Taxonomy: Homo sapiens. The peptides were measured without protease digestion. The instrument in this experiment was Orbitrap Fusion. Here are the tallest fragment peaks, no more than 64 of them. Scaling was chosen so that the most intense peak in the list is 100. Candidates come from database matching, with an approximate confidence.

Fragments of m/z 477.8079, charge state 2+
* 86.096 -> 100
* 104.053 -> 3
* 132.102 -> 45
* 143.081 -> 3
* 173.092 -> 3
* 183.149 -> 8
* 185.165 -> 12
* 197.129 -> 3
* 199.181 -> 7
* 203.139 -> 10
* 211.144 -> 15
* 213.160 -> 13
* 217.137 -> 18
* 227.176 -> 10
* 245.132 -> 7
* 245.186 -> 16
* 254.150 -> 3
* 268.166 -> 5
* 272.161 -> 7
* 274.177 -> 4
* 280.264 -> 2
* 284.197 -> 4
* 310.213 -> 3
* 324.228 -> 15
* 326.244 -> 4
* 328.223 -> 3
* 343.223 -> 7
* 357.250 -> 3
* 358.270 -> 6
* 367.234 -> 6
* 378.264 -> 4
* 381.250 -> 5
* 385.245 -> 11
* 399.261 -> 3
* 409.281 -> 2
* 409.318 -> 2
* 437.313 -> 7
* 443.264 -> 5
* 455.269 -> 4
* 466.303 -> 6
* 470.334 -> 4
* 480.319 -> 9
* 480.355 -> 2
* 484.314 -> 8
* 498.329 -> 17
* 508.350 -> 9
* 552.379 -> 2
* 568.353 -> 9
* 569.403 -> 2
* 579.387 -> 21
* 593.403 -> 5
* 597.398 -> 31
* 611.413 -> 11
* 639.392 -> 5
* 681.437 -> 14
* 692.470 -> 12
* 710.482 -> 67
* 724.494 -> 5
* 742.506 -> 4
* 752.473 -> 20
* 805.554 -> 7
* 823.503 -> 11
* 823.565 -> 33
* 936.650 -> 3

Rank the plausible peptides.
MIPLLLAAL
Est. probability: 0.95

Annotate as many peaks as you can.
y1 132.102, y2 203.139, y3 274.177, y7 710.482, y8 823.565, b2 245.132, b4 455.269, b5 568.353, b6 681.437, b7 752.473, a2 217.137, AA internal 143.081, IP-CO internal 183.149, LL-CO internal 199.181, IP internal 211.144, LL internal 227.176, IPL internal 324.228, IPLL internal 437.313, PLLLA internal 508.350, PLLLAA internal 579.387, Imm-L/I 86.096, Imm-M 104.053

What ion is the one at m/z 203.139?
The signal at m/z 203.139 is annotated y2: the last 2 residues (AL), charge 1+.

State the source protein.
Deoxyribonuclease-2-alpha (DNASE2, O00115), residues 1 to 9.

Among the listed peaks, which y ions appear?
y1, y2, y3, y7 and y8.

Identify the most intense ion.
The ion observed at m/z 86.096 is Imm-L/I. It represents the immonium ion of leucine or isoleucine.